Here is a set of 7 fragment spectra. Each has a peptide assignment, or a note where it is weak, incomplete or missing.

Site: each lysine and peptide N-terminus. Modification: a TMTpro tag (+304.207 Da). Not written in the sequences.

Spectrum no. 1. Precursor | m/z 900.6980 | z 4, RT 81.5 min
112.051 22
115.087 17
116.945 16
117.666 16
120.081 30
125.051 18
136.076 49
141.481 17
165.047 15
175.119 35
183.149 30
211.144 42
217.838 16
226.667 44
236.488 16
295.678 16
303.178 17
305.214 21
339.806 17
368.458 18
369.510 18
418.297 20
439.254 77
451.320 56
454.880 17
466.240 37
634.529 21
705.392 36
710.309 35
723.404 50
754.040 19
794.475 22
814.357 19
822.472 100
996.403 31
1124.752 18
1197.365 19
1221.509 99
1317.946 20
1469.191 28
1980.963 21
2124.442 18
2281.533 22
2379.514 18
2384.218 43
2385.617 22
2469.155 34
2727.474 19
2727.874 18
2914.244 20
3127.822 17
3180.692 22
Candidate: TICTVPLIDVIN(deam)GNTYEIIPQGGGDEDGYAR selected as M+1 (0.50) / TICTVPLIDVINGN(deam)TYEIIPQGGGDEDGYAR selected as M+1 (0.10)
Fragment annotation (top candidate): imm. Y = 136.076, y1 = 175.119, intact tag = 305.214, PLID internal = 439.254, y4 = 466.240, b4-H2O = 705.392, y6 = 710.309, b4 = 723.404, a5 = 794.475, b5 = 822.472, y10 = 996.403, y12 = 1221.509

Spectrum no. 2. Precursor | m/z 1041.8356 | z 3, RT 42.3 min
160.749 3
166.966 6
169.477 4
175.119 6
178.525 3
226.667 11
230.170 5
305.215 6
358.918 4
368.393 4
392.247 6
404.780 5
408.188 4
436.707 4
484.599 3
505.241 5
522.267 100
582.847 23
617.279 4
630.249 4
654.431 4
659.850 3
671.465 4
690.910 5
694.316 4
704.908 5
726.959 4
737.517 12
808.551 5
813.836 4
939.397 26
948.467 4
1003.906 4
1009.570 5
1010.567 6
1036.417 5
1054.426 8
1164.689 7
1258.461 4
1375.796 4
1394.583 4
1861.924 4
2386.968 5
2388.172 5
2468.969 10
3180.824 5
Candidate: KAPGSDPFM(ox)SSGQGPN(deam)GGMGDPYSR selected as M+1 (0.85)
Theoretical neutral mass: 3121.4730 Da | Matched intensity: 60% | Species: Homo sapiens | Order not shown by the fragments: P3-D6, P7-F8, M9-P15, G17-M19, G20-D21, P22-S24
Fragment annotation: y1 = 175.119, intact tag = 305.215, b2 2+ = 404.780, y3-NH3 = 408.188, y4-NH3 = 505.241, y4 = 522.267, b6 2+ = 582.847, y6 = 694.316, b8 2+ = 704.908, b1 = 737.517, b2 = 808.551, y9 = 939.397, y10-H2O = 1036.417, y10 = 1054.426, b6 = 1164.689

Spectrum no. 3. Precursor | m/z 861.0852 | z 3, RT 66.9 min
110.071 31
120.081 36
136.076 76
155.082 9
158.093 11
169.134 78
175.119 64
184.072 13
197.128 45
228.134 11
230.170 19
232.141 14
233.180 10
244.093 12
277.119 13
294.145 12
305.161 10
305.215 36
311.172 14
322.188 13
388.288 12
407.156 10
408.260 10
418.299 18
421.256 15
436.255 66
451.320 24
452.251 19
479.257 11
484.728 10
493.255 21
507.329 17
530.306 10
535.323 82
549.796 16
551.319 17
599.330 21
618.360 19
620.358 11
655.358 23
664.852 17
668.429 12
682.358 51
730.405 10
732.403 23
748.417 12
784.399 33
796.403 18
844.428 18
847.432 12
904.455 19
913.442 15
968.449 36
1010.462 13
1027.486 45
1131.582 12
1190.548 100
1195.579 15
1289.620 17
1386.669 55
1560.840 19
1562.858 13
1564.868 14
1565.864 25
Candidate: MVM(ox)NN(deam)GLNPVYNEESFVFR (0.75) / M(ox)VMNN(deam)GLNPVYNEESFVFR (0.20)
These differ only in where the modification sits.
Species: Homo sapiens
Fragment annotation (top candidate): imm. F = 120.081, imm. Y = 136.076, y1-NH3 = 158.093, PV-CO internal = 169.134, y1 = 175.119, PV internal = 197.128, LN internal = 228.134, NE internal = 244.093, y2-NH3 = 305.161, intact tag = 305.215, NPV internal = 311.172, y2 = 322.188, YNE internal = 407.156, a1 = 408.260, y3 = 421.256, b1 = 436.255, a2 = 507.329, b2 = 535.323, b3-CH4SO = 618.360, y5 = 655.358, b3 = 682.358, b4-CH4SO = 732.403, y6 = 784.399, b4 = 796.403, b5-CH4SO = 847.432, b6-CH4SO = 904.455, y7 = 913.442, b6 = 968.449, y8-NH3 = 1010.462, y8 = 1027.486, b8-CH4SO = 1131.582, y9 = 1190.548, b8 = 1195.579, y10 = 1289.620, y11 = 1386.669

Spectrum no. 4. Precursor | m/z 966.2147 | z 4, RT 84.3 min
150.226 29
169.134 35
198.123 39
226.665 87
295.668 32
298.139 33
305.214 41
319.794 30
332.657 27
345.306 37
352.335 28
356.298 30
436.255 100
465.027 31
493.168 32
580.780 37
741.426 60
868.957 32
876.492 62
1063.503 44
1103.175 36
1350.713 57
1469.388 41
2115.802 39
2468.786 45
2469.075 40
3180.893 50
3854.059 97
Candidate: MPGQTEDPAELMLENYDTM(ox)YLLDQPVLEQR selected as M+2 (0.25) / MPGQTEDPAELM(ox)LENYDTMYLLDQPVLEQR selected as M+2 (0.25)
These differ only in where the modification sits.
Fragment annotation (top candidate): intact tag = 305.214, b1 = 436.255, y6 = 741.426, b7 = 1063.503, b19-H2O = 2469.075

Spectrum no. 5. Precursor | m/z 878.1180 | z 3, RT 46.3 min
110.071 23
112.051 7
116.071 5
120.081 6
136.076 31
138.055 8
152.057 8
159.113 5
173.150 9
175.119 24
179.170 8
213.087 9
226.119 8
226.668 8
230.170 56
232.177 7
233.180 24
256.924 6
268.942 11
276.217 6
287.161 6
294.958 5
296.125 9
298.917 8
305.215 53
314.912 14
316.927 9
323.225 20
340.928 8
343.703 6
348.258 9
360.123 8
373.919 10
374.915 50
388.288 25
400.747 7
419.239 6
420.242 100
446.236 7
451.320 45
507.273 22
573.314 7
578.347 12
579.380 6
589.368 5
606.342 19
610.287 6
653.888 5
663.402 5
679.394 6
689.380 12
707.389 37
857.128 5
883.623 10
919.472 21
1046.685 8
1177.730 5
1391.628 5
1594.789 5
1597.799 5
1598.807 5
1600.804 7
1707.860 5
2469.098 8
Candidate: N(deam)SVTPDM(ox)MEEMYKK (0.55) / N(deam)SVTPDMM(ox)EEMYKK (0.45)
These differ only in where the modification sits.
Species: Homo sapiens
Fragment annotation (top candidate): imm. Y = 136.076, intact tag = 305.215, PDM(ox) internal = 360.123, b1 = 420.242, y1 = 451.320, b2 = 507.273, a3 = 578.347, y4 2+ = 589.368, b3 = 606.342, y5 2+ = 653.888, a4 = 679.394, b4-H2O = 689.380, b4 = 707.389, y2 = 883.623, b6 = 919.472, y3 = 1046.685, y4 = 1177.730, b10-CH4SO = 1391.628

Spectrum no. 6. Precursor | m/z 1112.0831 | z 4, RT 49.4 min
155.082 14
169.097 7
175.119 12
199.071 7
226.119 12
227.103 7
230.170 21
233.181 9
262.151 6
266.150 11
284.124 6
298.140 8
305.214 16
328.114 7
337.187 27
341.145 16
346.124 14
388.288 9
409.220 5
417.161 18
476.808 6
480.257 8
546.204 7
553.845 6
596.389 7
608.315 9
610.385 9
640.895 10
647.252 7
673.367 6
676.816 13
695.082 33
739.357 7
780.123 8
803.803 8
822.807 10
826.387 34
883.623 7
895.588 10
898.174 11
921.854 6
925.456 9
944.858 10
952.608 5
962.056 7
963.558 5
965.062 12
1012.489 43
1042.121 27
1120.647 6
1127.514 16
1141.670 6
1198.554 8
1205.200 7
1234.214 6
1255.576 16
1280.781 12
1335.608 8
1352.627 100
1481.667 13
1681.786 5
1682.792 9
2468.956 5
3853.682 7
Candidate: GTKGPGITGTKGDPTGAGPEASLEPGADSVSMQAFSR selected as M+1 (0.99)
Theoretical neutral mass: 4443.3162 Da | Matched intensity: 69% | Species: Homo sapiens | Order not shown by the fragments: G1-K3, P5-G6, T8-D13, P14-G16, P19-E20, S22-L23
Fragment annotation: GP internal = 155.082, y1 = 175.119, AGP internal = 226.119, PE internal = 227.103, y2 = 262.151, GPE internal = 284.124, PEA internal = 298.140, intact tag = 305.214, PGAD internal = 341.145, y3 = 409.220, b4 2+ = 476.808, y4 = 480.257, b6 2+ = 553.845, y5 = 608.315, b7 2+ = 610.385, y13 2+ = 676.816, b13 3+ = 695.082, y6 = 739.357, b16 3+ = 780.123, b17 3+ = 803.803, b18 3+ = 822.807, y7 = 826.387, b3 = 895.588, b20 3+ = 898.174, b21 3+ = 921.854, y8 = 925.456, b4 = 952.608, y9 = 1012.489, b13 2+ = 1042.121, y10 = 1127.514, y11 = 1198.554, b17 2+ = 1205.200, y12 = 1255.576, y13-NH3 = 1335.608, y13 = 1352.627, y14 = 1481.667, y16 = 1681.786, y16 iso1 = 1682.792

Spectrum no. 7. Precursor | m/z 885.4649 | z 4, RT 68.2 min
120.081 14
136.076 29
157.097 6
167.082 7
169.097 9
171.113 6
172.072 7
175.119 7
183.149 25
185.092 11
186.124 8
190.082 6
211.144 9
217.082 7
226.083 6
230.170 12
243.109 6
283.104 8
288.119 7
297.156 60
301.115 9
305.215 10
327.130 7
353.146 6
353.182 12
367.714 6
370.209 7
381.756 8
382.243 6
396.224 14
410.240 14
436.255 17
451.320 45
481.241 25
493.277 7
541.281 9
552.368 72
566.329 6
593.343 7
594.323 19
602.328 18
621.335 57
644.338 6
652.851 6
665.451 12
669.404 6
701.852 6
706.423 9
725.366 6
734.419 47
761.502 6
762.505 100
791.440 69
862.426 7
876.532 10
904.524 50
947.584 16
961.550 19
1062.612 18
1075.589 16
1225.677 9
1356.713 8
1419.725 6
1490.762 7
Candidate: MGQLGLGNQTDAVPSPAQIMYN(deam)GQPITK (0.99)
Theoretical neutral mass: 3537.8457 Da | Matched intensity: 85% | Species: Homo sapiens | Order not shown by the fragments: Q9-D11, V13-I19, G23-Q24
Fragment annotation: imm. Y = 136.076, PS-CO internal = 157.097, PS-H2O internal = 167.082, PA internal = 169.097, LG internal = 171.113, GN internal = 172.072, PI-CO internal = 183.149, PS internal = 185.092, PI internal = 211.144, TD internal = 217.082, NQ internal = 243.109, TDA internal = 288.119, PAQ internal = 297.156, N(deam)GQ internal = 301.115, intact tag = 305.215, PSPA internal = 353.182, y4 2+ = 381.756, GQPI internal = 396.224, PAQI internal = 410.240, b1 = 436.255, y1 = 451.320, PSPAQ internal = 481.241, b2 = 493.277, PAQIM internal = 541.281, y2 = 552.368, a3 = 593.343, PSPAQI internal = 594.323, b3 = 621.335, y3 = 665.451, a4 = 706.423, b4 = 734.419, y4 = 762.505, b5 = 791.440, a6 = 876.532, b6 = 904.524, y6 = 947.584, b7 = 961.550, y7 = 1062.612, b8 = 1075.589, y8 = 1225.677, y9 = 1356.713, b11 = 1419.725, b12 = 1490.762

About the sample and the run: The sample was sourced from Homo sapiens. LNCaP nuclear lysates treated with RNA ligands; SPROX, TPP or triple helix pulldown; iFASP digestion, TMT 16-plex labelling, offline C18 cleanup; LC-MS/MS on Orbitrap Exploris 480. The sample: strain: LNCaP; material: nuclear lysate. Enzyme: trypsin. The instrument in this experiment was Orbitrap Exploris 480; ions were fragmented by HCD.